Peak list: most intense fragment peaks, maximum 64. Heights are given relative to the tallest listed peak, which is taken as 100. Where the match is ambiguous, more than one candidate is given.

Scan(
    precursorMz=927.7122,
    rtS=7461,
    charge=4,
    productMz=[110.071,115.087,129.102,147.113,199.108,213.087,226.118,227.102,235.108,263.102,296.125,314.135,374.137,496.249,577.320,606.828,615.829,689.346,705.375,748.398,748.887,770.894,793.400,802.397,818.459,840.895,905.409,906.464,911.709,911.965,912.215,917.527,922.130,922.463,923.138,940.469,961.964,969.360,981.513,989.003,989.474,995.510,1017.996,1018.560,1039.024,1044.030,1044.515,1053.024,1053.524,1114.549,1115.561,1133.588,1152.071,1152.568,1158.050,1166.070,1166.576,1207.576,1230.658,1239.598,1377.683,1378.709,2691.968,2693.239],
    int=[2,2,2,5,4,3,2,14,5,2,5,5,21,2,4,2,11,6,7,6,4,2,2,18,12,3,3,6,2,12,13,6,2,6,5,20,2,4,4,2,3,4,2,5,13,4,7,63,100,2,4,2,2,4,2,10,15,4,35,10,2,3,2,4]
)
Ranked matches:
1. DFEPERVVAAPQRPGTEPQPEM[+15.9949]PDTVLQSETLK 90%
Mods: oxidation on M22 | Elemental formula: C160H255N43O56S | Precursor error: +1.3 ppm | Source protein: Mitochondrial proton/calcium exchanger protein (LETM1, O95202) | Location: 494-526
Ions assigned: y1-H2O at 129.102 | y1 at 147.113 | int(EP-CO) at 199.108 | int(PD) at 213.087 | int(PQ) at 226.118 | int(EP) at 227.102 | a2 at 235.108 | b2 at 263.102 | int(PDT-H2O) at 296.125 | int(PDT) at 314.135 | b3-H2O at 374.137 | y5 at 577.320 | y11-H2O²⁺ at 606.828 | y11²⁺ at 615.829 | y12²⁺ at 689.346 | y6 at 705.375 | y14-H2O²⁺ at 793.400 | y14²⁺ at 802.397 | y7 at 818.459 | prec-CH4SO⁴⁺ at 911.709 | y8 at 917.527 | b17²⁺ at 940.469 | b18²⁺ at 989.003 | b19-H2O²⁺ at 1044.030 | b28³⁺ at 1044.515 | b19²⁺ at 1053.024 | b19²⁺ M+1 at 1053.524 | b10 at 1114.549 | y10 at 1133.588 | b21²⁺ at 1166.070 | b21²⁺ M+1 at 1166.576 | y11 at 1230.658 | b22²⁺ at 1239.598 | y12 at 1377.683

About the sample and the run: Sample source (organism): Homo sapiens. Sample details: method: Q Exactive, LC-MS/MS. Digestion: trypsin. Fragmentation: HCD.